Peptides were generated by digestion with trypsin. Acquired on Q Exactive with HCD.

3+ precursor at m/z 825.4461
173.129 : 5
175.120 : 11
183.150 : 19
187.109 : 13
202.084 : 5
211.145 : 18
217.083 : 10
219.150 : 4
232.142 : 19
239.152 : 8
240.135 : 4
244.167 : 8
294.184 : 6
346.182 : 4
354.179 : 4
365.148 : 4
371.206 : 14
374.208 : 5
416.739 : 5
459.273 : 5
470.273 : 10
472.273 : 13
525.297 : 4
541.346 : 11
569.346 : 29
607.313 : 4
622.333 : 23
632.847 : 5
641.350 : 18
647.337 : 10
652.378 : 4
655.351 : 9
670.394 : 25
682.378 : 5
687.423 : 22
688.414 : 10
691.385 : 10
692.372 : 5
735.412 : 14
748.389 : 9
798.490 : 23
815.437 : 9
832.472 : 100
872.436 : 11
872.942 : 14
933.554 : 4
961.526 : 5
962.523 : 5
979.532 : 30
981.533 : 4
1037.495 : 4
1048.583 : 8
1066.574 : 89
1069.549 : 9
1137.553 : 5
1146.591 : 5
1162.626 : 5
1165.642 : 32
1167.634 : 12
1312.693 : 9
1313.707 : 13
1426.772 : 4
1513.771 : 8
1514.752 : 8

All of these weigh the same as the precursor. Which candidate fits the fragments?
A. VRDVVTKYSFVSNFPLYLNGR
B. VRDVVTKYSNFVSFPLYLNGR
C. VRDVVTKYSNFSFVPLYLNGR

Option B.

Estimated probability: 99%
Marked peaks: y7 (832.47) | y9 (1066.57) | y10 (1165.64) | y8 (979.53) | b5 (569.35) | b6 (670.39) | y5 (622.33) | b7 (798.49) | PL-CO internal (183.15) | y2 (232.14) | PL internal (211.15) | b3 (371.21) | y6 (735.41) | VS internal (187.11) | b8-H2O++ (472.27) | y11 isotope (1313.71) | y1 (175.12) | a5 (541.35) | b4 (470.27) | y7-NH3 (815.44) | y11 (1312.69) | b13++ (748.39) | b11++ (655.35) | b2-NH3 (239.15) | b9 (1048.58) | y13 (1513.77) | y7++ (416.74) | y8-NH3 (962.52) | SN internal (202.08) | y4 (459.27) | b10 (1162.63) | PLY internal (374.21) | y3 (346.18) | y12 (1426.77) | b3-NH3 (354.18) | b6-H2O (652.38) | YSN internal (365.15)